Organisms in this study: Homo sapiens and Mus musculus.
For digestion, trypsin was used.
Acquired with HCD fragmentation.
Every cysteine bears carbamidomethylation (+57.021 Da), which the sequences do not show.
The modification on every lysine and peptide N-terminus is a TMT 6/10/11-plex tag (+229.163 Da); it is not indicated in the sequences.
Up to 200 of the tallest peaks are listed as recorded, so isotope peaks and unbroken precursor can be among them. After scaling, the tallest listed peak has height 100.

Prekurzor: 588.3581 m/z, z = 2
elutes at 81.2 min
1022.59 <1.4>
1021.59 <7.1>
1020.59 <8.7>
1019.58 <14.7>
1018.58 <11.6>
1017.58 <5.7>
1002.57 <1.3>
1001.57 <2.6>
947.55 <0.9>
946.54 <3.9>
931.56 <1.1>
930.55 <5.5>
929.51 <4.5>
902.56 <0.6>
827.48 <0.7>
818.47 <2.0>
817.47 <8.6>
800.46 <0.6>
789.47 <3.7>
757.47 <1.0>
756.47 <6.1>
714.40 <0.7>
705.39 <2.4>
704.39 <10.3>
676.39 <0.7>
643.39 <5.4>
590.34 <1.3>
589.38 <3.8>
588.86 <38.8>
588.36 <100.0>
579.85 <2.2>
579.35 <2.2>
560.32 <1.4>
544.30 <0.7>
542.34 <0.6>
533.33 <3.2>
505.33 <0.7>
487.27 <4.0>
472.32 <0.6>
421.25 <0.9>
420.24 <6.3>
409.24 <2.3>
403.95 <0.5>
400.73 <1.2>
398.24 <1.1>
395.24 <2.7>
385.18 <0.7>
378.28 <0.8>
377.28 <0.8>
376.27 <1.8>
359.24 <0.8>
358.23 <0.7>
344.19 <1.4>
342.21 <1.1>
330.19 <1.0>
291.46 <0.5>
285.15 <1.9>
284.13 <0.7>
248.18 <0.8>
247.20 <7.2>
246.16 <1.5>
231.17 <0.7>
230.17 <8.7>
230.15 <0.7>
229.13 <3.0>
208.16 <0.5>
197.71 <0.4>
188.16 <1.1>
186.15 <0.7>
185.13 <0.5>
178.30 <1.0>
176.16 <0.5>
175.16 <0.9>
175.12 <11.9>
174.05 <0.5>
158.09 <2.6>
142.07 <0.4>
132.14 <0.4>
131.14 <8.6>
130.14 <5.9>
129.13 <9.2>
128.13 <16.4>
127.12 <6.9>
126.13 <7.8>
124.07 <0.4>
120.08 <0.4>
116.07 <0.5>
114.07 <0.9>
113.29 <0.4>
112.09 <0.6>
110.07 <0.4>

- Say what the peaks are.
  y(1) = 175.12; y(2) = 246.16; y(3) = 359.24; y(4) = 472.32; y(6) = 643.39; y(7) = 756.47; b(1) = 420.24; b(2) = 533.33; b(3) = 590.34; b(4) = 704.39; b(5) = 817.47; y(1)-NH3 = 158.09; y(2)-NH3 = 229.13; y(3)-NH3 = 342.21; a(2) = 505.33; a(5) = 789.47; p-H2O++ = 579.35; p++ = 588.36; internal LA = 185.13; internal LGN = 285.15; Imm-R-NH3 = 112.09; tag ion = 230.17; tag reporter = 126.13; tag reporter = 127.12; tag reporter = 128.13; tag reporter = 129.13; tag reporter = 130.14; tag reporter = 131.14; tag reporter M+1 = 132.14; tag ion M+1 = 231.17; b(1) M+1 = 421.25; p-H2O++ M+1 = 579.85; p++ M+1 = 588.86; b(4) M+1 = 705.39; y(7) M+1 = 757.47

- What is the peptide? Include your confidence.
  W(kyn)LGNLLAR
Probability correct: 0.90
Competing matches: none in contention

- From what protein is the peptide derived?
  Pre-mRNA-processing-splicing factor 8 (PRPF8, Q6P2Q9, Homo sapiens), residues 651 to 658; number of other genes with the same peptide: 1.

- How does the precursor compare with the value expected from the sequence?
  Since the calculated m/z is 588.3585, the error works out to -0.8 ppm.

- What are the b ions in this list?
  b1, b2, b3, b4 and b5.

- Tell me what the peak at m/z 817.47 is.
  The ion observed at m/z 817.47 is b(5). It represents the first 5 residues (WLGNL), charge 1+.